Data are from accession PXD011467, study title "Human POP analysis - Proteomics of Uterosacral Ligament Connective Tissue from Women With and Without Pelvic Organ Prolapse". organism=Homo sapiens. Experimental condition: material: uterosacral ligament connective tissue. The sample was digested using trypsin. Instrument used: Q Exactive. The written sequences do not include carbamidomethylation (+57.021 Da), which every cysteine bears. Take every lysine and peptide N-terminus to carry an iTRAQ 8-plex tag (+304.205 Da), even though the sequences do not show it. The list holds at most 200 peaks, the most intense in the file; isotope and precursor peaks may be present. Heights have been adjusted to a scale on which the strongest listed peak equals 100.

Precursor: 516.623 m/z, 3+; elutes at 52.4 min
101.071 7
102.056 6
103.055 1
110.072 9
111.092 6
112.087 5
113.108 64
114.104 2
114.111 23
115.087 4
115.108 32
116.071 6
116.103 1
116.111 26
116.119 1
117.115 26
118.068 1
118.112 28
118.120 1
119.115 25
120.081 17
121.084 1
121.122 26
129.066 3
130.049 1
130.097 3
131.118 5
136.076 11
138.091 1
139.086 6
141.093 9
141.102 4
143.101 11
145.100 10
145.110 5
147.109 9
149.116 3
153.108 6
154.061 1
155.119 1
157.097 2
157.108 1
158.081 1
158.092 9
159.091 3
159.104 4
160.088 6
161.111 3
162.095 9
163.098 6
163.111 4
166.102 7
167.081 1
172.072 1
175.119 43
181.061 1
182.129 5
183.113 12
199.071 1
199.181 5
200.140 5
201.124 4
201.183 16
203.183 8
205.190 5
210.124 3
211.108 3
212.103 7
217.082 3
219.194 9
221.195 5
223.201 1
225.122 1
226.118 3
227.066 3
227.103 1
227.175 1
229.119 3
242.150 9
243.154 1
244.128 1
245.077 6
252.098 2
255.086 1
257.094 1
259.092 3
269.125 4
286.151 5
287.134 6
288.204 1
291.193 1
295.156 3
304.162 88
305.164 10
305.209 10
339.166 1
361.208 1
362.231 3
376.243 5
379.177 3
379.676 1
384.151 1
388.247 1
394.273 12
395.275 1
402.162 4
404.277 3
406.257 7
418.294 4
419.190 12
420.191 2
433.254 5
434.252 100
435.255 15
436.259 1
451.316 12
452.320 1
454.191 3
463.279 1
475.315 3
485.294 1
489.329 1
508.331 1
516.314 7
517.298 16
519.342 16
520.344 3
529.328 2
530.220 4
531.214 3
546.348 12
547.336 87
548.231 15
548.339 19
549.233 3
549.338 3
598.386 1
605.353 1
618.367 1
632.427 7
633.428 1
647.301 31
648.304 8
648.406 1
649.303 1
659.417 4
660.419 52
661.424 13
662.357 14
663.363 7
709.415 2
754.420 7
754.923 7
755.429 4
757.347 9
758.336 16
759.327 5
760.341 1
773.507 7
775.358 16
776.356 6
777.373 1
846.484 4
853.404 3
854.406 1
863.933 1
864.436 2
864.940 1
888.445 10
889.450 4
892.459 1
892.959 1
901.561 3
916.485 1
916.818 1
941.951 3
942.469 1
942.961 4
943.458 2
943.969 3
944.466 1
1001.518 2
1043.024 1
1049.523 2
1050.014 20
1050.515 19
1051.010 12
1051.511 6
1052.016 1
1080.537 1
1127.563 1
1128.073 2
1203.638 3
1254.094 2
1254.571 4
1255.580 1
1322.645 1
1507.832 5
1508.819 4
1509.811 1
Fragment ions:
101.071	imm. Q
102.056	imm. E
112.087	imm. R-NH3
113.108	reporter
114.104	reporter
114.111	reporter
115.108	reporter
116.103	reporter
116.111	reporter
116.119	reporter
117.115	reporter
118.112	reporter
118.120	reporter
119.115	reporter
121.122	reporter
157.108	y1-H2O
158.092	y1-NH3
175.119	y1
199.181	int(IL-CO)
201.124	int(VE-CO)
211.108	int(VE-H2O)
217.082	int(ED-CO)
227.066	int(ED-H2O)
227.175	int(IL)
229.119	int(VE)
242.150	int(LQ)
243.154	int(LQ) 13C
245.077	int(ED)
286.151	y2-H2O
287.134	y2-NH3
304.162	y2
305.164	y2 13C
379.177	y6-H2O²⁺
379.676	y6-H2O²⁺ 13C
402.162	y3-NH3
406.257	a1
419.190	y3
420.191	y3 13C
434.252	b1
435.255	b1 13C
436.259	b1 13C2
519.342	a2
520.344	a2 13C
529.328	b2-H2O
530.220	y4-H2O
547.336	b2
548.231	y4
548.339	b2 13C
549.233	y4 13C
549.338	b2 13C2
632.427	a3
633.428	a3 13C
647.301	y5
648.304	y5 13C
649.303	y5 13C2
660.419	b3
661.424	b3 13C
757.347	y6-H2O
758.336	y6-NH3
773.507	b4
775.358	y6
776.356	y6 13C
888.445	y7
889.450	y7 13C
901.561	b5
1001.518	y8
First choice: EILLQVEDER (very strong)
Intensity explained: 63%
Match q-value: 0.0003
Protein's organism: Homo sapiens
Measured neutral mass: 1546.847 Da